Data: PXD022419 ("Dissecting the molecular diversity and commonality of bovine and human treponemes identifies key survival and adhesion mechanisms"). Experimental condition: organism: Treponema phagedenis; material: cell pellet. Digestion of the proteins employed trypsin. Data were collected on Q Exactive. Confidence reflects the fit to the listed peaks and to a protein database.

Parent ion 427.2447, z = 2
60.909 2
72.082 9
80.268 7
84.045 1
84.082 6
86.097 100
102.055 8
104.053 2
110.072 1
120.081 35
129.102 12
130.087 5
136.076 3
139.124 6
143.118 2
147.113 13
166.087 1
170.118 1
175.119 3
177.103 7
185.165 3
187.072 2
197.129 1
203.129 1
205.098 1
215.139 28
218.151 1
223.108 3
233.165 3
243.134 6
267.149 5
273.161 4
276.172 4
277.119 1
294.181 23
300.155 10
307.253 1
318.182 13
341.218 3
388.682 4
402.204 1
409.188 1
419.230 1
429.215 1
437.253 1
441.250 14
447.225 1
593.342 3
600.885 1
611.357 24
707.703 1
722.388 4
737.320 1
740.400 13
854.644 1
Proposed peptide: LEGLFFK (very high)
PTMs: none
Theoretical neutral mass: 852.4745 Da
Residues the ladder does not order: none
Fragment matches:
Imm-E-H2O 84.045
Imm-K-NH3 84.082
Imm-L/I 86.097
Imm-E 102.055
Imm-F 120.081
y1-H2O 129.102
y1-NH3 130.087
y1 147.113
int. EG 187.072
a2 215.139
b2 243.134
y2-H2O 276.172
y2 294.181
b3 300.155
int. GLF 318.182
y3 441.250
int. EGLF 447.225
y5 611.357
y6-H2O 722.388
y6 740.400